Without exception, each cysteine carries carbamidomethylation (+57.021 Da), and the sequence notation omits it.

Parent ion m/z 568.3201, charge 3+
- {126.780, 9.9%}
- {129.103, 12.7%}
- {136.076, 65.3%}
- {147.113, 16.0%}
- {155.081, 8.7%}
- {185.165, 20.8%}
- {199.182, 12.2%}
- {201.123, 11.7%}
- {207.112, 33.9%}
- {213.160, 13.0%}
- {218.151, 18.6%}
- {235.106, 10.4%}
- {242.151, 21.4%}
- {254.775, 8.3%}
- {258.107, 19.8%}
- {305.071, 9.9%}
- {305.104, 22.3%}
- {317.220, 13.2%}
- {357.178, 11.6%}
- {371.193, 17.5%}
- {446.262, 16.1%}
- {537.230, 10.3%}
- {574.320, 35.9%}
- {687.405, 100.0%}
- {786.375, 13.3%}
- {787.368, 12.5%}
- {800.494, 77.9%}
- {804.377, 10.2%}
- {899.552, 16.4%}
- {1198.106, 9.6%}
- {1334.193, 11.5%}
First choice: YATNSPGIVLLQEVAK (confidence 0.99)
Formula: C77H127N19O24; Precursor error: +4.9 ppm; Share of listed intensity explained: 88%; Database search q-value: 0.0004; Protein match: aspartyl aminopeptidase (SMACR_08078, A0A8S8ZSI8); Protein positions: 444-459; Measured neutral mass: 1701.938 Da
Peak identities: 687.405 (y6) | 800.494 (y7) | 136.076 (imm(Y)) | 574.320 (y5) | 207.112 (a2) | 242.151 (int LQ) | 185.165 (int IV-CO) | 258.107 (int QE) | 218.151 (y2) | 371.193 (int LQE) | 899.552 (y8) | 446.262 (y4) | 147.113 (y1) | 786.375 (b8-H2O) | 317.220 (y3) | 213.160 (int IV) | 129.103 (y1-H2O) | 787.368 (b8-NH3) | 201.123 (y2-NH3) | 357.178 (int QEV) | 235.106 (b2) | 537.230 (b5) | 804.377 (b8) | 155.081 (int PG)

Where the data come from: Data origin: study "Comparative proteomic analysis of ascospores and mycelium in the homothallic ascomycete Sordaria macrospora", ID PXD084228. Origin (species): Sordaria macrospora. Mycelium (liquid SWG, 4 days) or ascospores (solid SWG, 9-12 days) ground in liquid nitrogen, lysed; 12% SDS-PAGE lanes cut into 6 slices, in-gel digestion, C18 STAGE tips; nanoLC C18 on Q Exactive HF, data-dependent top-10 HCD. Experimental condition: genotype: wild type; medium: SWG medium. The protein sample was treated with trypsin for digestion. Acquisition details: instrument Q Exactive HF, fragmentation HCD.